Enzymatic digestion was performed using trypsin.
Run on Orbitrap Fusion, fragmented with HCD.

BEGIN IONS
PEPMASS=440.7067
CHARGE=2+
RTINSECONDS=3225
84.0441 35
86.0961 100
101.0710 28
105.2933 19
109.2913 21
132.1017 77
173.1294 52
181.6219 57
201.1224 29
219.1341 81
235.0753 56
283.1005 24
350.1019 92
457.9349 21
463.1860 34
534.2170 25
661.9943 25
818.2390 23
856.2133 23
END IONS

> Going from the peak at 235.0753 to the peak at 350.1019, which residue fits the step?
The observed gap, 115.0266, agrees with the residue mass of aspartate (D), 115.0269.

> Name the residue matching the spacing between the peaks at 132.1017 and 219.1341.
Peak-to-peak difference 87.0324; matches serine (S), residue mass 87.0320.

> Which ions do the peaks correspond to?
84.0441 Imm-Q-NH3; 86.0961 Imm-L/I; 101.0710 Imm-Q; 132.1017 y1+; 201.1224 y2-H2O+; 219.1341 y2+; 235.0753 b2+; 350.1019 b3+; 463.1860 b4+

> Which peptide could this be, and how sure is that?
M(ox)SDLAQSL
Estimated confidence: confident

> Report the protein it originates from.
Nucleoid-associated protein At4g30620, chloroplastic (At4g30620, Q9M098), residues 163 to 170 (shared; other genes: 1).

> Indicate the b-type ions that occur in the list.
b2, b3 and b4.

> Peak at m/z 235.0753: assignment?
m/z 235.0753 is b2+: the first 2 residues (MS), charge 1+.